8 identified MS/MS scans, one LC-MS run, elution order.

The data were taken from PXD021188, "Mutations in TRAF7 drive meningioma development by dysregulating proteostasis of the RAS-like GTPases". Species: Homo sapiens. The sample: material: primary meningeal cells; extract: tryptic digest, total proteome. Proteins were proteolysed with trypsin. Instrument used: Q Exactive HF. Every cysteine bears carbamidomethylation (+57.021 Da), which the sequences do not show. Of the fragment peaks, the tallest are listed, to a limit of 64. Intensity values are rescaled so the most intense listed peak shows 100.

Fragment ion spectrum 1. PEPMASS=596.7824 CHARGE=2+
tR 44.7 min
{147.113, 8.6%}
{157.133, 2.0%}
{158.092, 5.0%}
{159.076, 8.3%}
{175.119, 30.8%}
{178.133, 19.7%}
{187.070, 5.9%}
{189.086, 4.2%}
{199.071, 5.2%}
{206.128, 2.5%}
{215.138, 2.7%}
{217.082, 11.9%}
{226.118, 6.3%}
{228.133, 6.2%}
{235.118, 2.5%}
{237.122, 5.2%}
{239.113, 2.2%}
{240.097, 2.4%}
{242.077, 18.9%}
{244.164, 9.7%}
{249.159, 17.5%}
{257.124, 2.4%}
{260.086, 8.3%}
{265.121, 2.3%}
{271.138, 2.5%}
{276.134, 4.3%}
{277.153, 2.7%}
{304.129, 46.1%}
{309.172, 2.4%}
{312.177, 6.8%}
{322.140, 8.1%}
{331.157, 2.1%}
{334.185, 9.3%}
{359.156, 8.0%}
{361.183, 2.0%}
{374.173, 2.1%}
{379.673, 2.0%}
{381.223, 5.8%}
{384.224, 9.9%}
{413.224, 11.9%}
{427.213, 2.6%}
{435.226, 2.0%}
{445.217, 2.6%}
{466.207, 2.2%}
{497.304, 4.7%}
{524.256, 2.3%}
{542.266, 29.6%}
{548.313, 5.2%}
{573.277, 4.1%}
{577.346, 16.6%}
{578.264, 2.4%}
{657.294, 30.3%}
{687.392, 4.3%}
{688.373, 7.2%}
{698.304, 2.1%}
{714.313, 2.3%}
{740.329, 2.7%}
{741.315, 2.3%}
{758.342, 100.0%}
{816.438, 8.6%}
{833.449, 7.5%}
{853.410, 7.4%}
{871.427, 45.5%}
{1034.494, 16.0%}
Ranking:
- GTYLTDETHR (very high)
Intensity explained: 65% | Bonds covered: 8 of 9 | Source protein: Membrane cofactor protein (CD46, P15529) | Residues: 376-385 | Species: Homo sapiens
Peaks accounted for:
y6: 758.34
b3-H2O: 304.13
y7: 871.43
y1: 175.12
y5: 657.29
y4: 542.27
int(YL-CO): 249.16
y8: 1034.49
y3: 413.22
int(TD): 217.08
b2: 159.08
b3: 322.14
y7-H2O: 853.41
y2: 312.18
int(TD-H2O): 199.07
y1-NH3: 158.09
int(TD-CO): 189.09
int(YL): 277.15
y6-H2O: 740.33
int(LT): 215.14
y7-H2O++: 427.21
y4-H2O: 524.26
y6-NH3: 741.32
int(TH): 239.11
b4: 435.23
y6++: 379.67

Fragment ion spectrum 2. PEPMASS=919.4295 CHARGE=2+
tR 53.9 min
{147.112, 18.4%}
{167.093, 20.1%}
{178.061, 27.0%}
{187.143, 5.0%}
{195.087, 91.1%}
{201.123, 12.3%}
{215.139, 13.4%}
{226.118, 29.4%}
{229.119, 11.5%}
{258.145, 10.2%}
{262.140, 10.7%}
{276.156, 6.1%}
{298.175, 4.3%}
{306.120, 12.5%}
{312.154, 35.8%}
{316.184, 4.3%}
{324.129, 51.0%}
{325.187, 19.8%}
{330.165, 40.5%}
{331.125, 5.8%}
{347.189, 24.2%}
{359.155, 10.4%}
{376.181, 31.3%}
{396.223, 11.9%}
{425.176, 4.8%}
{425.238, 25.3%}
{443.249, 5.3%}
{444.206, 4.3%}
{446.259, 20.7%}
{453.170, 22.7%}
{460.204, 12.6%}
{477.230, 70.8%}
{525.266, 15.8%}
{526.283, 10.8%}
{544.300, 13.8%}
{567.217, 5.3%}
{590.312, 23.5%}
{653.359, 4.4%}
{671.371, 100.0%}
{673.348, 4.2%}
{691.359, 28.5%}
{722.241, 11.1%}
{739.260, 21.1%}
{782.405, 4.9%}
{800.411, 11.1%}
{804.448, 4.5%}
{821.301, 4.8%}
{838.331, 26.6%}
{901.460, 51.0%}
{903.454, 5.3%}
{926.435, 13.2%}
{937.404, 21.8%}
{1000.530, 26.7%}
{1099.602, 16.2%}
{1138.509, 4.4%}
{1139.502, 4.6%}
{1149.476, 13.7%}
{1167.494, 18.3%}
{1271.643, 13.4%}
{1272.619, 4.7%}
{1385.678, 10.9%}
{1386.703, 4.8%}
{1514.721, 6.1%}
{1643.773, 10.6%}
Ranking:
- GHEENGDVVTEPQVAEK (very high)
Intensity explained: 67% | Bonds covered: 13 of 16 | Source protein: ATP-binding cassette sub-family F member 2 (ABCF2, Q9UG63) | Residues: 26-42 | Species: Homo sapiens
Peaks accounted for:
y6: 671.37
b2: 195.09
y8: 901.46
b3: 324.13
y3-NH3: 330.17
int(PQ): 226.12
y9: 1000.53
b8: 838.33
y3: 347.19
b4: 453.17
b9: 937.40
b7: 739.26
y4: 446.26
a2: 167.09
int(PQV): 325.19
y1: 147.11
b11: 1167.49
y10: 1099.60
int(PQVAE): 525.27
b11-H2O: 1149.48
y12: 1271.64
b9-H2O++: 460.20
b3-H2O: 306.12
int(VT): 201.12
int(PQVA): 396.22
y7: 800.41
b7-NH3: 722.24
y13: 1385.68
y15: 1643.77
y2-H2O: 258.15
y14: 1514.72
y2: 276.16
b5: 567.22
y7-H2O: 782.41
b8-NH3: 821.30
a4: 425.18
y6-H2O: 653.36

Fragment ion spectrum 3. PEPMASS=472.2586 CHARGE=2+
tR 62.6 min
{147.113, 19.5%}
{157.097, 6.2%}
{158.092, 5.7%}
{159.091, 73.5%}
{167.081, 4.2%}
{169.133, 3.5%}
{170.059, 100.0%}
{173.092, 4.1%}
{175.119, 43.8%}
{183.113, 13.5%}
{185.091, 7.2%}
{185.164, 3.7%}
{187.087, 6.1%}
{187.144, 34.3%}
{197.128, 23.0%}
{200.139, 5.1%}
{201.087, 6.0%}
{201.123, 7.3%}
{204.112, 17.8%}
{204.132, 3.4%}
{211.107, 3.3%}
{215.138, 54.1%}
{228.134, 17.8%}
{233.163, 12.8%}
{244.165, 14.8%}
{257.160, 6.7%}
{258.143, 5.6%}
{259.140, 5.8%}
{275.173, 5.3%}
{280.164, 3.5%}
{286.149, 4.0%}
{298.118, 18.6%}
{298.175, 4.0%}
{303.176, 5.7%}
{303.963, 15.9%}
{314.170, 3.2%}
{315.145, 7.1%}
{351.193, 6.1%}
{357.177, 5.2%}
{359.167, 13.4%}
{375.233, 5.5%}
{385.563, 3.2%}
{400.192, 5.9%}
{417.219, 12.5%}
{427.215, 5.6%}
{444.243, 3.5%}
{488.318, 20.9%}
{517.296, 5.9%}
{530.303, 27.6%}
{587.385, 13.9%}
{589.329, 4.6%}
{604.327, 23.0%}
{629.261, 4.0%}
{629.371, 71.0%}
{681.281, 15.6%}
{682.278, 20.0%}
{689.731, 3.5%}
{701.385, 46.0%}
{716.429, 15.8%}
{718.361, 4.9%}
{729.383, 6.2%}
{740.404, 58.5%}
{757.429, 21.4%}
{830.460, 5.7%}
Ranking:
- WQVINQR (very high)
Intensity explained: 35% | Bonds covered: 6 of 6 | Source protein: Exportin-5 (XPO5, Q9HAV4) | Residues: 931-937 | Species: Homo sapiens
Peaks accounted for:
Imm-W: 159.09
y5: 629.37
y6-NH3: 740.40
y1: 175.12
y4: 530.30
y6: 757.43
b2-NH3: 298.12
y3: 417.22
b2: 315.15
y3-NH3: 400.19
y1-NH3: 158.09
y2: 303.18
y2-NH3: 286.15

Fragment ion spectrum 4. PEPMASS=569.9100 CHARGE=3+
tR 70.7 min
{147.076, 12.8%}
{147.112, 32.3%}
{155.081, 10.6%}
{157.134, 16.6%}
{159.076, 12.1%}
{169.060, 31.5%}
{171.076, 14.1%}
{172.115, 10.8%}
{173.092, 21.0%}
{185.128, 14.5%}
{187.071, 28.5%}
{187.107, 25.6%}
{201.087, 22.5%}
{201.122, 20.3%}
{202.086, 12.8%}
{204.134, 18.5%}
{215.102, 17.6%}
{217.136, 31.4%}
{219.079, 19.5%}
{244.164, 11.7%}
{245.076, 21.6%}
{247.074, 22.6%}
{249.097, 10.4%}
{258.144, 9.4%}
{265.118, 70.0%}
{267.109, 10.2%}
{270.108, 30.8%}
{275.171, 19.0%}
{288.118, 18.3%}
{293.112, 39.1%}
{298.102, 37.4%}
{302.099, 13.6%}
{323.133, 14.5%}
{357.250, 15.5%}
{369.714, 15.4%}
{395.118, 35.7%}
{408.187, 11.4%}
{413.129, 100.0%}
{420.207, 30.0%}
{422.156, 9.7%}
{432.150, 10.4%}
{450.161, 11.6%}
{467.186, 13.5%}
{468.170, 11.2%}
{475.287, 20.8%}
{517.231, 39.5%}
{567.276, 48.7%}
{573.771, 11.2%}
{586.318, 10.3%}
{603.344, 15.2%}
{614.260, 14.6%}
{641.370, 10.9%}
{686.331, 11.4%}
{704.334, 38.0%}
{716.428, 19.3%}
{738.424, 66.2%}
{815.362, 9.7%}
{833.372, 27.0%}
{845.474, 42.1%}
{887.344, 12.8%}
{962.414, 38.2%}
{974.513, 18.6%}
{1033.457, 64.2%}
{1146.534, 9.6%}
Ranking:
- EGEDMIAEEHFGSEK (very high)
Intensity explained: 53% | Bonds covered: 9 of 14 | Source protein: Spectrin beta chain, non-erythrocytic 1 (SPTBN1, Q01082) | Residues: 700-714 | Species: Homo sapiens
Peaks accounted for:
b4-H2O: 413.13
y9: 1033.46
y5: 567.28
y9++: 517.23
y8: 962.41
y6: 704.33
b3-H2O: 298.10
y1: 147.11
b2-H2O: 169.06
y4: 420.21
b2: 187.07
y7: 833.37
int(DM): 247.07
int(AE): 201.09
int(ED): 245.08
y3-H2O++: 173.09
int(DM-CO): 219.08
a3: 288.12
int(IA-CO): 157.13
int(IA): 185.13
int(GED): 302.10
int(AEEH): 467.19
a2: 159.08
y6-H2O: 686.33
y7-H2O++: 408.19
y10++: 573.77
int(EH-H2O): 249.10
int(EH): 267.11
y7-H2O: 815.36
y10: 1146.53
y2-H2O: 258.14

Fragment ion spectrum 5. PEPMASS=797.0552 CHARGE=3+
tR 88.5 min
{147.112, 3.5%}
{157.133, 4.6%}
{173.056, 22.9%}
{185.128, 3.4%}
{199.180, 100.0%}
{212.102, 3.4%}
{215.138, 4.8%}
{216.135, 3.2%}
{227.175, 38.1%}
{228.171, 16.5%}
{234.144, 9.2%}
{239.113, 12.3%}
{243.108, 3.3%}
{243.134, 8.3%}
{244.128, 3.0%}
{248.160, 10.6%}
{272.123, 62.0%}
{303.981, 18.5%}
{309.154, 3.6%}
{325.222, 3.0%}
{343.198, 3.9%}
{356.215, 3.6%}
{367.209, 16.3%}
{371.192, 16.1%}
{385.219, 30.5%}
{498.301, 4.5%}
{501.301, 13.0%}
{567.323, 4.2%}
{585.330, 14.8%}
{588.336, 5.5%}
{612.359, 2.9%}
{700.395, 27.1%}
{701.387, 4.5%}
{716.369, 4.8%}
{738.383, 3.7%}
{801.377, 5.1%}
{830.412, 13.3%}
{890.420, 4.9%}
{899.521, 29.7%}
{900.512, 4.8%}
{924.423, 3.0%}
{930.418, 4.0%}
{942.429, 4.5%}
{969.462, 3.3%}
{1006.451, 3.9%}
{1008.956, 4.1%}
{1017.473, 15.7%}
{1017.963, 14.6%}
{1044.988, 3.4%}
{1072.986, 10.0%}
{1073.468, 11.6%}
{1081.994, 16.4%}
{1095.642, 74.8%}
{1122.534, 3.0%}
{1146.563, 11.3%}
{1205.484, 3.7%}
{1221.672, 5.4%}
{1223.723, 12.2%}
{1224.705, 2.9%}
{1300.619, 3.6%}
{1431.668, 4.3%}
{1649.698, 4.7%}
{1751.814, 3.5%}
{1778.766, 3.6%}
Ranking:
- LLEGEESRLESGMQNMSIHTK (very high)
Intensity explained: 44% | Bonds covered: 12 of 20 | Source protein: Keratin, type II cytoskeletal 8 (KRT8, P05787) | Residues: 394-414 | Species: Homo sapiens
Peaks accounted for:
a2: 199.18
b2: 227.18
y3: 385.22
y19++: 1081.99
y3-H2O: 367.21
y18++: 1017.47
y5: 585.33
y7: 830.41
int(HT): 239.11
y19-NH3++: 1073.47
y2: 248.16
y19-H2O++: 1072.99
int(LE): 243.13
int(LE-CO): 215.14
y6: 716.37
y4: 498.30
b13: 1431.67
y5-H2O: 567.32
y18-NH3++: 1008.96
b12: 1300.62
b3: 356.22
y1: 147.11
int(QN): 243.11
y16++: 924.42

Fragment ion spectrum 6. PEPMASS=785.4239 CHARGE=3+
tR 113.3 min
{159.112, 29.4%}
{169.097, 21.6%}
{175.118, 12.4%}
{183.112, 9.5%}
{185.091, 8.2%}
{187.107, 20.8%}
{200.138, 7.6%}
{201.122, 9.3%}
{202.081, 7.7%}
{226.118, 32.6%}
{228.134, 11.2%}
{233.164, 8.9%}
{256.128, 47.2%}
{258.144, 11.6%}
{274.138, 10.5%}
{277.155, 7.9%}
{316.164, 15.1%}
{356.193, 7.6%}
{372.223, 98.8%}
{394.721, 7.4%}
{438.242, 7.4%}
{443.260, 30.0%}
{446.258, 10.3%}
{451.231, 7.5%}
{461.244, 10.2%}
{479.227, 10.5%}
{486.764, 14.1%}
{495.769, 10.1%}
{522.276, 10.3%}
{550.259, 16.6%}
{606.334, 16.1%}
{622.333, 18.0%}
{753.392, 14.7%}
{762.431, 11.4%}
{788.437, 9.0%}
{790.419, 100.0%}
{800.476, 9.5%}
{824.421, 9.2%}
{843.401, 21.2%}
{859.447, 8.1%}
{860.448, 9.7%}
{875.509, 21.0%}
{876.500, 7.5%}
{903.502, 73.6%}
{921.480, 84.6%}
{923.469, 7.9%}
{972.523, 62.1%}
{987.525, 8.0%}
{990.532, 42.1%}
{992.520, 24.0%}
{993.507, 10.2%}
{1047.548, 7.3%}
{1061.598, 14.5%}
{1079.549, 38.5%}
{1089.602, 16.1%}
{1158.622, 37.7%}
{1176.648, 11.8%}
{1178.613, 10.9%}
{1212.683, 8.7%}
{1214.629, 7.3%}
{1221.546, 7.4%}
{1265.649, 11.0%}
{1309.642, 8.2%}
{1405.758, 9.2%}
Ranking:
- [Acetyl]-AAPRPSPAISVSVSAPAFYAPQK (very high)
Intensity explained: 77% | Bonds covered: 15 of 22 | Source protein: Zyxin (ZYX, Q15942) | Residues: 2-24 | Species: Homo sapiens
Peaks accounted for:
b8: 790.42
y3: 372.22
y8: 921.48
b9: 903.50
b10-H2O: 972.52
int(SPA): 256.13
b10: 990.53
y10: 1079.55
b12-H2O: 1158.62
int(PQ): 226.12
y4: 443.26
int(SV-CO): 159.11
y9: 992.52
int(AP): 169.10
a9: 875.51
int(SV): 187.11
b6: 622.33
int(PRPSPA): 606.33
b11: 1089.60
int(PAF): 316.16
y6: 753.39
b10-H2O++: 486.76
y2-NH3: 258.14
y12: 1265.65
y11: 1178.61
int(SVS): 274.14
int(PAFY): 479.23
y8++: 461.24
b10++: 495.77
int(IS-H2O): 183.11
int(IS): 201.12
y7: 824.42
b2: 185.09
b4: 438.24

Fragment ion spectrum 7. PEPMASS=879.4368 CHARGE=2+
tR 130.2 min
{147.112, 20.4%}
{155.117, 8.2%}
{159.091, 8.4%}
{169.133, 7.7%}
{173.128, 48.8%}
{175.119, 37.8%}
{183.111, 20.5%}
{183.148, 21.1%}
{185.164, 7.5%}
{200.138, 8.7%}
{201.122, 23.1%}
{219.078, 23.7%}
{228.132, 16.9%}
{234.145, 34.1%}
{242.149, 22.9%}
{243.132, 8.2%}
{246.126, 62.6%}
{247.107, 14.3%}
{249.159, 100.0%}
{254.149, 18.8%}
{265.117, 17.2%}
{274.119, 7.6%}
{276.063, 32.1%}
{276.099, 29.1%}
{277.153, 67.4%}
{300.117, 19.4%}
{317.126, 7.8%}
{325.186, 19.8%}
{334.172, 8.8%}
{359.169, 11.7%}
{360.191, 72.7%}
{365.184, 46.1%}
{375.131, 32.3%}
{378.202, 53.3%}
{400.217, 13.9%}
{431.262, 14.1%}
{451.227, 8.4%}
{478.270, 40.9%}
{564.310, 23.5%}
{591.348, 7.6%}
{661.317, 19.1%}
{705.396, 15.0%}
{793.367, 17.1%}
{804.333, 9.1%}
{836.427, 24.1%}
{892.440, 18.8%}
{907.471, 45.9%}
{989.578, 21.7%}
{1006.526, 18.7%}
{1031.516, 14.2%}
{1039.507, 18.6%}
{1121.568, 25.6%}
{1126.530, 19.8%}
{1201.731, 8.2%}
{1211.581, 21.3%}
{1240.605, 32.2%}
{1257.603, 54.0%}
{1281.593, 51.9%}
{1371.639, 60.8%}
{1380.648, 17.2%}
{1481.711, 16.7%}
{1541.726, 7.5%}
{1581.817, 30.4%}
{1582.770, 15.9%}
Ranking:
- LYTVCDVAMNIIMSK (very high)
Intensity explained: 55% | Bonds covered: 13 of 14 | Source protein: Sister chromatid cohesion protein PDS5 homolog B (PDS5B, Q9NTI5) | Residues: 1065-1079 | Species: Homo sapiens
Peaks accounted for:
a2: 249.16
b3-H2O: 360.19
b2: 277.15
b3: 378.20
y11: 1281.59
int(TV-CO): 173.13
y3: 365.18
y8: 907.47
y4: 478.27
y2: 234.15
int(VCD): 375.13
int(CD): 276.06
y10: 1121.57
y7: 836.43
int(MS): 219.08
int(TV): 201.12
int(TV-H2O): 183.11
y1: 147.11
y9: 1006.53
int(YT): 265.12
y12: 1380.65
int(NI): 228.13
y13: 1481.71
y6: 705.40
int(YT-H2O): 247.11
int(NI-CO): 200.14
int(AMN): 317.13
y5: 591.35

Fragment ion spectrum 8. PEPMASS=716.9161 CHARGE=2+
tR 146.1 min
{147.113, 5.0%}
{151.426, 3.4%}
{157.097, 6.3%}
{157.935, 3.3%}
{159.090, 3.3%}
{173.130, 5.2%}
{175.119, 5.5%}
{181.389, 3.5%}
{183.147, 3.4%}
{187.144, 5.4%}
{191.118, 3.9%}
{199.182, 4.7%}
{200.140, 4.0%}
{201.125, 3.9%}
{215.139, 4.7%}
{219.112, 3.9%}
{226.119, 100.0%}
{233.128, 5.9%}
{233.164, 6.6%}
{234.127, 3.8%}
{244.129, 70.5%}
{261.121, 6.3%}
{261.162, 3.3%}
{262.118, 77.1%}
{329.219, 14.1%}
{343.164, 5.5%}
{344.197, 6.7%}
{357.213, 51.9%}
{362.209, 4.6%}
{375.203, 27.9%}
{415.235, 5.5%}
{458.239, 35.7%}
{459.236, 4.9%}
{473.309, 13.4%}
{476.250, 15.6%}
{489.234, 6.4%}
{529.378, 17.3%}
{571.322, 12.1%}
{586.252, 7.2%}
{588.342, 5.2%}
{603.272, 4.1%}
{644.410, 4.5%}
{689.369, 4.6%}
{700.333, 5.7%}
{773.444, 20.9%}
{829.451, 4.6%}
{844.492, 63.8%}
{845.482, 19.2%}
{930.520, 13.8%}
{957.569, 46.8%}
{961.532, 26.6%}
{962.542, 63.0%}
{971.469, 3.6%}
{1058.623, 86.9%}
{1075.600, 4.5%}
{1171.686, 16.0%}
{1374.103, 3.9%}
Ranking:
- NFLKDLLEKANK (high)
Intensity explained: 44% | Bonds covered: 5 of 11 | Source protein: Calbindin (CALB1, P05937) | Residues: 125-136 | Species: Homo sapiens
Peaks accounted for:
y9: 1058.62
b2: 262.12
y2-NH3: 244.13
b7: 844.49
int(LKD): 357.21
b3: 375.20
y10: 1171.69
y8: 930.52
y5-H2O: 571.32
y1: 147.11
a2: 234.13